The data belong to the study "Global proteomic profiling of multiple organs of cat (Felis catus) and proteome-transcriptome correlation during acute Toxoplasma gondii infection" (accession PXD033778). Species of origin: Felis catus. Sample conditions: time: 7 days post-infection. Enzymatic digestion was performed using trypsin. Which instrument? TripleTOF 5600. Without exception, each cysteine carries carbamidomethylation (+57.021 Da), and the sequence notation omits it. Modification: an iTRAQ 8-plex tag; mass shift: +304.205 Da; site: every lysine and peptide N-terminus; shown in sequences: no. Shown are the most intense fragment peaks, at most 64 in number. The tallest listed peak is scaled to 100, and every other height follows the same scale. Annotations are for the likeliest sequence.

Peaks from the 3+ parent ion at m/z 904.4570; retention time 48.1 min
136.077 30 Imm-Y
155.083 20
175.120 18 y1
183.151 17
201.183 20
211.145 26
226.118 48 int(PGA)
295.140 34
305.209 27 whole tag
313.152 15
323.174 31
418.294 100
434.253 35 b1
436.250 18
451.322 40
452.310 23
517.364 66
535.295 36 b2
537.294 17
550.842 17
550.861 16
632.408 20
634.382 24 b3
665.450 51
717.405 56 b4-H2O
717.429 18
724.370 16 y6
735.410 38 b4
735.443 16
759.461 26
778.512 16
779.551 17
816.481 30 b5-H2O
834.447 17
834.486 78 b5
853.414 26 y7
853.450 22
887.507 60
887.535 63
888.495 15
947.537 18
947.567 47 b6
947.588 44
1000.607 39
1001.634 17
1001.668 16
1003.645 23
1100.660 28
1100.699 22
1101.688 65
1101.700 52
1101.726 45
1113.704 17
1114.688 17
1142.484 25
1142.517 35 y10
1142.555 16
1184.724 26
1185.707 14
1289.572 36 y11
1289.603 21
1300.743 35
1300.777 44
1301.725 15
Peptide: ETVTVLPGASYFSSDESFAMIR
Estimated probability: 0.99
PTMs: only the fixed ones
Chemical formula: C114[13C]7H187N28[15N]O39S